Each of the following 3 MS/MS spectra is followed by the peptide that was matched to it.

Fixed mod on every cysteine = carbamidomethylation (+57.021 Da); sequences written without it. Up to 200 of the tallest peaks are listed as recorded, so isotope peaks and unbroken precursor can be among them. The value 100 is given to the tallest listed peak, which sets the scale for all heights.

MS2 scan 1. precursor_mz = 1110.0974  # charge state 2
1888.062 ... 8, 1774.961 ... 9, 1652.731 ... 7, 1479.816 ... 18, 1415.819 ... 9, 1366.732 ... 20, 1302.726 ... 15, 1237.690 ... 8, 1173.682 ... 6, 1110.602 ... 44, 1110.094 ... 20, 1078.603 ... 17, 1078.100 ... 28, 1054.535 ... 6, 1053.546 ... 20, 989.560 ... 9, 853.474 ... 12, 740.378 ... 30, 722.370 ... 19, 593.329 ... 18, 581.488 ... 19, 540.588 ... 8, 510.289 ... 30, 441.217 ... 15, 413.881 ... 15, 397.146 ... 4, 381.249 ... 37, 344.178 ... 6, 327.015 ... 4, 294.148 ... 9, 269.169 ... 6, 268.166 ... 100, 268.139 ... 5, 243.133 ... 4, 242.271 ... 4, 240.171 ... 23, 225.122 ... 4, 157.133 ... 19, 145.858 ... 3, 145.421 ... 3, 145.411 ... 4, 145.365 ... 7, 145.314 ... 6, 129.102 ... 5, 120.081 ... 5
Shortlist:
1) (+26)-LQLETEIEALKEELLFM(ox)K (probable, 90%)
Assigned peaks: y2 at 294.148; y3 at 441.217; y10 at 1237.690; y11 at 1366.732; y12 at 1479.816; b2 at 268.166; b3 at 381.249; b4 at 510.289; b6 at 740.378; b7 at 853.474; b9 at 1053.546; y1-H2O at 129.102; y10-CH4SO at 1173.682; y11-CH4SO at 1302.726; y12-CH4SO at 1415.819; b5-H2O at 593.329; b6-H2O at 722.370; a2 at 240.171; parent-CH4SO++ at 1078.100; parent++ at 1110.094; int(LE-H2O) at 225.122; int(LE) at 243.133; immonium F at 120.081; b2 M+1 at 269.169; parent-CH4SO++ M+1 at 1078.603; parent++ M+1 at 1110.602

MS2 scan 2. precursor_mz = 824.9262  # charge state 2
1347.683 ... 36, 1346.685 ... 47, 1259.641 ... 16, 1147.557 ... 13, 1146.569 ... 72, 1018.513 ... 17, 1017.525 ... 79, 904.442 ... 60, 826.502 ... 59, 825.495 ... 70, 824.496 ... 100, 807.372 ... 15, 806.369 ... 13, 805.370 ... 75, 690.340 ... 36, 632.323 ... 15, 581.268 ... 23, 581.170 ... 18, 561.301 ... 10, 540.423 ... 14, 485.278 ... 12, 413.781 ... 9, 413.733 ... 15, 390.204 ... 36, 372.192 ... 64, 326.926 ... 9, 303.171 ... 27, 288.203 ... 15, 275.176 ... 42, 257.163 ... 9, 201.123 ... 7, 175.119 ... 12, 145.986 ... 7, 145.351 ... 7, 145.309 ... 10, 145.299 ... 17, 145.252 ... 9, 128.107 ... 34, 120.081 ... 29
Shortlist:
1) (ac)-LFSLELVDESGEIR (probable, 85%)
Assigned peaks: y1 at 175.119; y2 at 288.203; y5 at 561.301; y6 at 690.340; y7 at 805.370; y8 at 904.442; y9 at 1017.525; y10 at 1146.569; y11 at 1259.641; y12 at 1346.685; b2 at 303.171; b3 at 390.204; b3-H2O at 372.192; b4-H2O at 485.278; a1 at 128.107; a2 at 275.176; int(SL) at 201.123; immonium F at 120.081; y7 M+1 at 806.369; y12 M+1 at 1347.683

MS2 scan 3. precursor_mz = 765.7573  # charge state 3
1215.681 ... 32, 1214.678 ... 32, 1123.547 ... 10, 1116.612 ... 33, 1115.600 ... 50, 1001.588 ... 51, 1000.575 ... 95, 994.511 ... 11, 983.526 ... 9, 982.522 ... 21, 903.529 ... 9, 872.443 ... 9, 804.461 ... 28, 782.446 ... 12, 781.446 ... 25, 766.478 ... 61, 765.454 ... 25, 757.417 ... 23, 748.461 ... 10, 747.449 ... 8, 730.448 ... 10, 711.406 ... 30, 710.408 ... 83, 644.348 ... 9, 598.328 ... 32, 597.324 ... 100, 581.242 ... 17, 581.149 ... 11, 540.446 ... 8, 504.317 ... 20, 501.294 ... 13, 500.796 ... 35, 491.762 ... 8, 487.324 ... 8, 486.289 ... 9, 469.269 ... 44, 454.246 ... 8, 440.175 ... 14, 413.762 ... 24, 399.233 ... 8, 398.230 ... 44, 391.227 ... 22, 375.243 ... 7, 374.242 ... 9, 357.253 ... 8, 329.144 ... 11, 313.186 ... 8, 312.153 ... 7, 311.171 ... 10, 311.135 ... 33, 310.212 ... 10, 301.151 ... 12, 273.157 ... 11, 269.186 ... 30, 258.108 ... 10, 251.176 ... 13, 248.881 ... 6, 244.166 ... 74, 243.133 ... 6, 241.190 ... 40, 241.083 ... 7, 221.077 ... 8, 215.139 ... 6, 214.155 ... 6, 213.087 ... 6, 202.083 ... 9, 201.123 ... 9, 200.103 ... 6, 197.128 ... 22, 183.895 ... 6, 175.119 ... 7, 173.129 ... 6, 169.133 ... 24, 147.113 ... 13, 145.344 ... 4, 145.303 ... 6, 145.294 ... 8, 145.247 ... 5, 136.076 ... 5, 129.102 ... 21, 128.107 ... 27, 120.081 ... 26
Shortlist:
1) (ac)-LLEAQIASGGVVDPVNSVFLPK (probable, 90%)
Assigned peaks: y1 at 147.113; y2 at 244.166; y3 at 357.253; y4 at 504.317; y7 at 804.461; y8 at 903.529; y9 at 1000.575; y9++ at 500.796; y10 at 1115.600; y11 at 1214.678; b2 at 269.186; b3 at 398.230; b4 at 469.269; b5 at 597.324; b6 at 710.408; b7 at 781.446; b10 at 982.522; y1-H2O at 129.102; b2-H2O at 251.176; a1 at 128.107; a2 at 241.190; int(PV-CO) at 169.133; int(PV) at 197.128; int(AQ) at 200.103; int(NS) at 202.083; int(DP) at 213.087; int(LE-CO) at 215.139; int(LE) at 243.133; int(VNS) at 301.151; int(EAQ-H2O) at 311.135; int(PVN) at 311.171; int(VDP) at 312.153; int(AQI) at 313.186; int(EAQ) at 329.144; immonium F at 120.081; b3 M+1 at 399.233; y9++ M+1 at 501.294; b5 M+1 at 598.328; b6 M+1 at 711.406; b7 M+1 at 782.446; b10 M+1 at 983.526; y10 M+1 at 1116.612; y11 M+1 at 1215.681

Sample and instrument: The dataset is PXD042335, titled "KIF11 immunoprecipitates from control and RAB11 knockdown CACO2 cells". Taxonomy: Homo sapiens. Sample conditions: strain: Caco2; material: cell lysate immunoprecipitate; genotype: RAB11 knockdown; treatment: anti-KIF11 immunoprecipitation. Digestion: trypsin. MS2 spectra: HCD, acquired on Q Exactive HF.